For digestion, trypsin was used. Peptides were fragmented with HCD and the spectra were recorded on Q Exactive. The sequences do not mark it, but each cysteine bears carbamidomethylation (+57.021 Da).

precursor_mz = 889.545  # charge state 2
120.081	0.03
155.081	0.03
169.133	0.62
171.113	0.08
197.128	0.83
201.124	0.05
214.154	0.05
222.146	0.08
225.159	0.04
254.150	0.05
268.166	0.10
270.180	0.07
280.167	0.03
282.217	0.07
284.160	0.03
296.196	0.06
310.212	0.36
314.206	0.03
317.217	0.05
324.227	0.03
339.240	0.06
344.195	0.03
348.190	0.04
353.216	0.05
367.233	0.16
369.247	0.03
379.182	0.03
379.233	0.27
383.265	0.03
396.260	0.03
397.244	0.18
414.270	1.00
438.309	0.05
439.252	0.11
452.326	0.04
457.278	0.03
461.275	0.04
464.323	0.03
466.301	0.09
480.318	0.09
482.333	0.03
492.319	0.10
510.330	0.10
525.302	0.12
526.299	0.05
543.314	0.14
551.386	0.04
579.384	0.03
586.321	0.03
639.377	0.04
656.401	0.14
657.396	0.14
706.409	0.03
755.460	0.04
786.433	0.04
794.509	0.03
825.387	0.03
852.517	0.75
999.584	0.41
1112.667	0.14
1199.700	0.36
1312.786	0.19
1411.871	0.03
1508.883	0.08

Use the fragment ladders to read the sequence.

The 2+ precursor at m/z 889.545 corresponds to a neutral mass of 1777.075 Da.

y-ion ladder, read starting at the C-terminus, from H2O plus a proton (19.018):
y? 317.217: +298.199 = a gap (residues unknown)
y? 414.270: +97.053 = P
y? 543.314: +129.044 = E
y? 656.401: +113.087 = L/I
y? 755.460: +99.059 = V
y? 852.517: +97.057 = P
y? 999.584: +147.067 = F
y? 1112.667: +113.083 = L/I
y? 1199.700: +87.033 = S
y? 1312.786: +113.086 = L/I
Going from the last y ion to the whole peptide (MH+): 465.30 = a gap (residues unknown)

From the N-terminus, the b series, with one proton (1.007) as its origin:
b2 171.113: +170.106 = a gap (could be A + V, or G + L/I, in either order)
b3 270.180: +99.067 = V
b4 367.233: +97.053 = P
b5 466.301: +99.068 = V
b6 579.384: +113.083 = L/I

Combined: [170.106]VPVLSLFPVLEP[298.199]. These steps give only the mass of each gap. Any L could be I.

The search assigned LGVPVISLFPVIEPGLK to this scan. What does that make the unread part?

Gap 170.106 -> LG (170.106)
Gap 298.199 -> GLK (298.200)
The whole peptide comes to 1777.075 Da, against 1777.075 measured.

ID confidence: 99%
Ions assigned: [(120.081, "imm. F"), (155.081, "internal PG"), (169.133, "internal VP-CO"), (171.113, "b2"), (197.128, "internal VP"), (201.124, "internal IS"), (254.150, "internal GVP"), (268.166, "internal PGL"), (270.180, "b3"), (296.196, "internal VPV"), (310.212, "internal PVI"), (314.206, "internal ISL"), (317.217, "y3"), (339.240, "a4"), (344.195, "internal FPV"), (348.190, "internal SLF"), (353.216, "internal GVPV"), (367.233, "b4"), (396.260, "y4-H2O"), (397.244, "y4-NH3"), (414.270, "y4"), (438.309, "a5"), (439.252, "internal PVIE"), (457.278, "internal LFPV"), (461.275, "internal ISLF"), (466.301, "b5"), (510.330, "internal PVISL"), (525.302, "y5-H2O"), (543.314, "y5"), (551.386, "a6"), (579.384, "b6"), (656.401, "y6"), (657.396, "internal PVISLF"), (755.460, "y7"), (852.517, "y8"), (999.584, "y9"), (1112.667, "y10"), (1199.700, "y11"), (1312.786, "y12")]